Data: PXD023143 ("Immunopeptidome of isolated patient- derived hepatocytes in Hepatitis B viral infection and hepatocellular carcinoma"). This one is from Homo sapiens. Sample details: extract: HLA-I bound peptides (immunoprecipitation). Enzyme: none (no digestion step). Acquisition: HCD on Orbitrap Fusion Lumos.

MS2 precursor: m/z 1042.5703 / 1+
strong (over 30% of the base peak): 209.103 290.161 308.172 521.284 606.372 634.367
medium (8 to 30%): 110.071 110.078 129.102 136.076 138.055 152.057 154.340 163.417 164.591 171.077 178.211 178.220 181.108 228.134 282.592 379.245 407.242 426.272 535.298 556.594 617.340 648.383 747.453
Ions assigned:
mz,ion
209.103,b2
308.172,b3
407.242,b4
521.284,b5
634.367,b6
747.453,b7
617.340,b6-NH3
181.108,a2
379.245,a4
606.372,a6
228.134,int NL
426.272,int VVNL
110.071,immonium H
136.076,immonium Y
Best candidate: HAVVNLINY - confident, 99%
Modified residues: none
Chemical formula: C48H75N13O13
Precursor error: +2.2 ppm
Matched intensity: 64%
Protein match: Catenin beta-1 (CTNNB1, P35222)
Species: Homo sapiens
Neutral mass: 1041.563 Da
Residues whose order the peaks leave open: H1-A2, N8-Y9